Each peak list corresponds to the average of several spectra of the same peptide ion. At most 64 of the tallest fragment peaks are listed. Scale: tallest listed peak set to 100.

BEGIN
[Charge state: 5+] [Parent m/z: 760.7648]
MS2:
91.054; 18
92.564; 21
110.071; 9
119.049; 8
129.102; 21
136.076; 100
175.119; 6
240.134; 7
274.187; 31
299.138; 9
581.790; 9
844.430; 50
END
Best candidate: KEIPDEVHVDPYLCTYYYEINN(deam)QKPPFNDVR
Conf.: long shot
Also possible: KEIPDEVHVDPYLCTYYYEIN(deam)NQKPPFNDVR - long shot
Peak annotations, taking the likeliest candidate: H immonium at 110.071 | Y immonium at 136.076 | y1 at 175.119 | b2-H2O at 240.134 | y2 at 274.187 | b10++ at 581.790 | y7 at 844.430

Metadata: The sample analysed here came from Escherichia coli. Fragmentation type: HCD.